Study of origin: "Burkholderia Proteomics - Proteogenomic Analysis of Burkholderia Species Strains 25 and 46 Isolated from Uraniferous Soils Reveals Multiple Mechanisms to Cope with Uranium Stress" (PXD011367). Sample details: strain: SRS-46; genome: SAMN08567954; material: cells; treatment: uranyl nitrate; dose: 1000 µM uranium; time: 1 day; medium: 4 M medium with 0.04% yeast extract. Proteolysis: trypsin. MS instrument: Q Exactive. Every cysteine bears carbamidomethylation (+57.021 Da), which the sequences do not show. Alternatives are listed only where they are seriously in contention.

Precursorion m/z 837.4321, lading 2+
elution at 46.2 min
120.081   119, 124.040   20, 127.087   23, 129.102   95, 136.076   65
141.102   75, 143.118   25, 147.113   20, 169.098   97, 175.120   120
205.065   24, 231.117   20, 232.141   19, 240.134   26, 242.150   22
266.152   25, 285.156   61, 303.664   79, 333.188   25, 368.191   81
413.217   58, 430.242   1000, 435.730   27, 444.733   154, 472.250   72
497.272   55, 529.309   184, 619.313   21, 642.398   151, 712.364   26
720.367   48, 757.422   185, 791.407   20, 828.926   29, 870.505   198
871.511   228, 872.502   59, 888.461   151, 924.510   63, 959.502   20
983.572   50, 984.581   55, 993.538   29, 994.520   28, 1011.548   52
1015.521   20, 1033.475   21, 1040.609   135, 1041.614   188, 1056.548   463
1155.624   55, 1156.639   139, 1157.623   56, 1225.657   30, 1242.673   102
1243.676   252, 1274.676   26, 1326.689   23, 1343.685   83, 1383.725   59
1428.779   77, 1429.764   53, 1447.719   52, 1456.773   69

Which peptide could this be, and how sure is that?
AGVGM(ox)SDGLLDLVPSAR
Confidence in the match: very high

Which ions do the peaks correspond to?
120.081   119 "?", 124.040   20 "?", 127.087   23 "?", 129.102   95 "?", 136.076   65 "?"
141.102   75 "?", 143.118   25 "?", 147.113   20 "?", 169.098   97 "?", 175.120   120 "y1"
205.065   24 "internal-GM(ox)", 231.117   20 "?", 232.141   19 "?", 240.134   26 "?", 242.150   22 "?"
266.152   25 "?", 285.156   61 "b4", 303.664   79 "?", 333.188   25 "y3", 368.191   81 "b5-CH4SO"
413.217   58 "y4-NH3", 430.242   1000 "y4", 435.730   27 "?", 444.733   154 "?", 472.250   72 "?"
497.272   55 "?", 529.309   184 "y5", 619.313   21 "?", 642.398   151 "y6", 712.364   26 "?"
720.367   48 "?", 757.422   185 "y7", 791.407   20 "?", 828.926   29 "precursor-NH3(2+)", 870.505   198 "y8"
871.511   228 "?", 872.502   59 "?", 888.461   151 "?", 924.510   63 "?", 959.502   20 "?"
983.572   50 "?", 984.581   55 "?", 993.538   29 "?", 994.520   28 "?", 1011.548   52 "?"
1015.521   20 "?", 1033.475   21 "?", 1040.609   135 "y10", 1041.614   188 "?", 1056.548   463 "?"
1155.624   55 "y11", 1156.639   139 "?", 1157.623   56 "?", 1225.657   30 "y12-NH3", 1242.673   102 "y12"
1243.676   252 "?", 1274.676   26 "?", 1326.689   23 "?", 1343.685   83 "?", 1383.725   59 "?"
1428.779   77 "?", 1429.764   53 "?", 1447.719   52 "?", 1456.773   69 "?"